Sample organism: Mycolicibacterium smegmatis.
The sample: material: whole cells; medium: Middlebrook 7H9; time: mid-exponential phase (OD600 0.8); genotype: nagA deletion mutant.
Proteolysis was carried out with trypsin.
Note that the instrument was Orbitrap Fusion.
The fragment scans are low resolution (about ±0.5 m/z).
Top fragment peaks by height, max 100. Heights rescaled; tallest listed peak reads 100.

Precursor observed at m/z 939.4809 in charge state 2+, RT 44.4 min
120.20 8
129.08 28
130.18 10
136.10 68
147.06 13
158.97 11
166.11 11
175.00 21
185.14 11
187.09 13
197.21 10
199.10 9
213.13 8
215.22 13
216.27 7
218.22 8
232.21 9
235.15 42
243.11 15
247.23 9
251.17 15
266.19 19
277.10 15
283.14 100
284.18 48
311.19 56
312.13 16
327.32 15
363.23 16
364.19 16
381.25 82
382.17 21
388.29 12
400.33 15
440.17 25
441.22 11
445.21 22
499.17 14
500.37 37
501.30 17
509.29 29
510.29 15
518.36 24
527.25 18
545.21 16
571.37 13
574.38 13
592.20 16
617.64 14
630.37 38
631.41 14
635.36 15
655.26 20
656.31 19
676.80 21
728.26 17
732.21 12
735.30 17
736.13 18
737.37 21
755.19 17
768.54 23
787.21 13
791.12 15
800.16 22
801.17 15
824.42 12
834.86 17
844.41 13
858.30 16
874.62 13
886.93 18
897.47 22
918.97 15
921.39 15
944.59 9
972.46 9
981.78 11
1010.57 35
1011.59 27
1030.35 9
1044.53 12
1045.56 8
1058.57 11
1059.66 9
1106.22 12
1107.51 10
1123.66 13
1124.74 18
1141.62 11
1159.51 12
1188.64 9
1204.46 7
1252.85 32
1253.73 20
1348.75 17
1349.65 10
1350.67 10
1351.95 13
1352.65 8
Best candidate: YFESVEIIELHHPHK
Posterior probability: 99%
Modifications: none | Calculated mass: 1876.9472 Da | Error: +0.0 ppm | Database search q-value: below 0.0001 | From protein: 4-hydroxy-tetrahydrodipicolinate reductase (dapB, A0QVR3) | Residues: 122-136 | Protein's organism: Mycolicibacterium smegmatis | Precursor neutral mass: 1876.947 Da | Stretches of unproven order: Y1-F2, P13-H14
Peak assignments: 147.06 y1 +K, 381.25 y3 +PH, 518.36 y4 +H, 655.26 y5 +H, 768.54 y6 +L, 897.47 y7 +E, 1010.57 y8 +I, 1123.66 y9 +I, 1252.85 y10 +E, 311.19 b2 +YF, 440.17 b3 +E, 527.25 b4 +S, 129.08 y1-H2O, 266.19 y2-H2O, 363.23 y3-H2O, 364.19 y3-NH3, 500.37 y4-H2O, 509.29 b4-H2O, 737.37 b6-H2O, 283.14 a2, 499.17 a4, 120.20 immonium F, 382.17 y3 isotope, 1011.59 y8 isotope, 1253.73 y10 isotope